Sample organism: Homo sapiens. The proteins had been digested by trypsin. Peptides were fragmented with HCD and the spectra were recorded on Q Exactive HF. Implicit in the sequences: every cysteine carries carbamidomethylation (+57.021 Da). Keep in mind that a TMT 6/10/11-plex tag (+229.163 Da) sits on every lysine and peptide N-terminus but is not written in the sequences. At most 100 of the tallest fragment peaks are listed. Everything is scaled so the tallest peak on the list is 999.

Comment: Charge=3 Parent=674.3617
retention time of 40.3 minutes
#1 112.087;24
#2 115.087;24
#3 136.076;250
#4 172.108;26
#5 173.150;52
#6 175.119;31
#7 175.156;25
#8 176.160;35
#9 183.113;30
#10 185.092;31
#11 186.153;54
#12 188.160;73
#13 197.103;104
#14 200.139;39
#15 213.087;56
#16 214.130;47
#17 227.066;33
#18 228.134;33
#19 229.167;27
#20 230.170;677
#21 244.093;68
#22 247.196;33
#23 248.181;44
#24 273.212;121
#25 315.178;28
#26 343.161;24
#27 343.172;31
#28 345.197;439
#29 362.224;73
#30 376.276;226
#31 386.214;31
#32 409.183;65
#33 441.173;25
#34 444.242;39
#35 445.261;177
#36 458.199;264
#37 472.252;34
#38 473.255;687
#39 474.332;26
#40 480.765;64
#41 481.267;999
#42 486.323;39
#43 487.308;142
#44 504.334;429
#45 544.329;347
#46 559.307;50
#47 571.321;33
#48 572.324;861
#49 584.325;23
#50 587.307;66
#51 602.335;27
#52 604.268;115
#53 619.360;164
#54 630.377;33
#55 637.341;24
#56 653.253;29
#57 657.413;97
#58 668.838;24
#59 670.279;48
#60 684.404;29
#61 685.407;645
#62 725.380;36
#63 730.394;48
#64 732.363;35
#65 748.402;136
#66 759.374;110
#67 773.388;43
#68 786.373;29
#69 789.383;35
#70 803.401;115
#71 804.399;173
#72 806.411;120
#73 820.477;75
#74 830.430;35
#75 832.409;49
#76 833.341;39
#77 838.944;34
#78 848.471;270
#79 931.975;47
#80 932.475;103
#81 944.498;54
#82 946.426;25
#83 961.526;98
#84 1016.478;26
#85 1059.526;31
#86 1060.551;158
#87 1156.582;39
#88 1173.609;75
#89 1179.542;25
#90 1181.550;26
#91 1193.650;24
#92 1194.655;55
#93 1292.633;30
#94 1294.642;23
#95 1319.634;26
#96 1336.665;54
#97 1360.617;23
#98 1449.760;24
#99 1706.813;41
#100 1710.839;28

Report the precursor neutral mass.
Evaluating 3 × (m/z − 1.00728) gives 2020.063 Da.

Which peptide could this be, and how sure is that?
DQVIYPDGREDQK (99%)

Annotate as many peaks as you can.
376.276 → y1
504.334 → y2
619.360 → y3
748.402 → y4
961.526 → y6
481.267 → y6++
1173.609 → y8
587.307 → y8++
1336.665 → y9
668.838 → y9++
1449.760 → y10
725.380 → y10++
838.944 → y12++
345.197 → b1
473.255 → b2
572.324 → b3
685.407 → b4
848.471 → b5
1060.551 → b7
637.341 → b9++
759.374 → b11++
486.323 → y2-H2O
487.308 → y2-NH3
602.335 → y3-NH3
730.394 → y4-H2O
444.242 → y5-NH3++
944.498 → y6-NH3
1059.526 → y7-NH3
1156.582 → y8-NH3
1319.634 → y9-NH3
830.430 → y12-NH3++
445.261 → a2
544.329 → a3
657.413 → a4
820.477 → a5
185.092 → int. PD-CO
200.139 → int. QV-CO
213.087 → int. PD
214.130 → int. GR
228.134 → int. QV
244.093 → int. DQ
343.172 → int. GRE
458.199 → int. DGRE
670.279 → int. PDGRED
112.087 → imm R-NH3
136.076 → imm Y
230.170 → whole tag

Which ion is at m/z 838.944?
The peak at m/z 838.944 comes from y12++, that is, the last 12 residues (QVIYPDGREDQK), charge 2+.

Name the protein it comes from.
ATP-binding cassette sub-family D member 3 (ABCD3, P28288), residues 521 to 533.

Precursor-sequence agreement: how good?
That is an error of +0.1 ppm, since the calculated m/z is 674.3616.